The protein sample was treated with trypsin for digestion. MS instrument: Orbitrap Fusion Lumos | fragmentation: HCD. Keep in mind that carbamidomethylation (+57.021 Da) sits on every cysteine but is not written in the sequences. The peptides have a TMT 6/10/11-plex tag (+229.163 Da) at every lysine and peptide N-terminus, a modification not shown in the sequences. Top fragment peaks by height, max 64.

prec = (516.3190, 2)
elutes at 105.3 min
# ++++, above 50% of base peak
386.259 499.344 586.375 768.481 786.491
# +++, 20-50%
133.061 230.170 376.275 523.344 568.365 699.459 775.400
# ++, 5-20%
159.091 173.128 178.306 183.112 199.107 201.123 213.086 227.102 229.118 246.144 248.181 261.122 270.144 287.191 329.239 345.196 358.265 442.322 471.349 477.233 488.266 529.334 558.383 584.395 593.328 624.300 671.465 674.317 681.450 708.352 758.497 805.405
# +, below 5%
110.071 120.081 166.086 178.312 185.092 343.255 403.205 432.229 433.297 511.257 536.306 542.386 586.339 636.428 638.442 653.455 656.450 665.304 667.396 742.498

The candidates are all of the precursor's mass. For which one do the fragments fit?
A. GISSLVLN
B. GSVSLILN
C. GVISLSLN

Result: C, GVISLSLN. Matching b and y ions: 4 for A, 4 for B and 8 for C.

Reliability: 99%
Fragment assignments: 586.38 [b4] | 768.48 [b6-H2O] | 499.34 [b3] | 386.26 [b2] | 786.49 [b6] | 230.17 [cleaved tag] | 699.46 [b5] | 568.37 [b4-H2O] | 133.06 [y1] | 173.13 [int. IS-CO] | 681.45 [b5-H2O] | 358.27 [a2] | 758.50 [a6] | 671.47 [a5] | 246.14 [y2] | 287.19 [b1] | 201.12 [int. IS] | 558.38 [a4] | 229.12 [y2-NH3] | 471.35 [a3] | 183.11 [int. IS-H2O]